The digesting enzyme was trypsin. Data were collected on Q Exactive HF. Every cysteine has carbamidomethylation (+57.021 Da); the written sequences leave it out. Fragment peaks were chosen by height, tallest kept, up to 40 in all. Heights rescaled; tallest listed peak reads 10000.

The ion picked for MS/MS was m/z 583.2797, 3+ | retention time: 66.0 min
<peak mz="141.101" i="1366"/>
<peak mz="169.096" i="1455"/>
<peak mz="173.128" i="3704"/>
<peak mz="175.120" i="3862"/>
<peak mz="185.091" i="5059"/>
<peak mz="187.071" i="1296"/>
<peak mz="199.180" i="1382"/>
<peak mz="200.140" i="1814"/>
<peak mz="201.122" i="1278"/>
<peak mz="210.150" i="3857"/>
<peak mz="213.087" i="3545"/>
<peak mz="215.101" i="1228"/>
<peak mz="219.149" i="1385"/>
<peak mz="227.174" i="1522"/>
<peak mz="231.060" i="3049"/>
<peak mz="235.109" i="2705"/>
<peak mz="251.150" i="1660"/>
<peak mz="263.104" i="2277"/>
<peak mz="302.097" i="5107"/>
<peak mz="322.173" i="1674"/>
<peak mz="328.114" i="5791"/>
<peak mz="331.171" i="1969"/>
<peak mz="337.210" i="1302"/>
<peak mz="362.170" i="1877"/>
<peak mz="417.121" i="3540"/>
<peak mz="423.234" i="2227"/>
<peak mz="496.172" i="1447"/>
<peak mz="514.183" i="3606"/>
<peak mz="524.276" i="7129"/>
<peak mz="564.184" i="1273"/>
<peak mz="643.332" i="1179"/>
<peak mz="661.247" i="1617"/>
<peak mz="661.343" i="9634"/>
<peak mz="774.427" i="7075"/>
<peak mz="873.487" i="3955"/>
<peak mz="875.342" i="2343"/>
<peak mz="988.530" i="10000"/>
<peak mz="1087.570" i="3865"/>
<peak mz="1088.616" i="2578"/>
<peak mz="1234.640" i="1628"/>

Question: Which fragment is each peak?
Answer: 175.120 (y1), 185.091 (a2), 187.071 (internal DA), 213.087 (b2), 215.101 (internal VD), 231.060 (internal DD), 235.109 (internal DF-28), 251.150 (internal LH), 263.104 (internal DF), 302.097 (internal DDA), 322.173 (y5-18(2+)), 328.114 (b3), 331.171 (y5(2+)), 362.170 (internal DFV), 423.234 (y3), 496.172 (b5-18), 514.183 (b5), 524.276 (y4), 643.332 (y5-18), 661.247 (b6), 661.343 (y5), 774.427 (y6), 873.487 (y7), 875.342 (b8), 988.530 (y8), 1087.570 (y9), 1234.640 (y10)

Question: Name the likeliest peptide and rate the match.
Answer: PDDADFVDVLHTFTR (confidence 0.99)

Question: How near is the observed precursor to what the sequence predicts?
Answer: Computed m/z 583.2810, giving -2.3 ppm error.

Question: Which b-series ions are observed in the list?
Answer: b2, b3, b5, b6 and b8.

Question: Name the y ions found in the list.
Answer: y1, y3, y4, y5, y6, y7, y8, y9 and y10.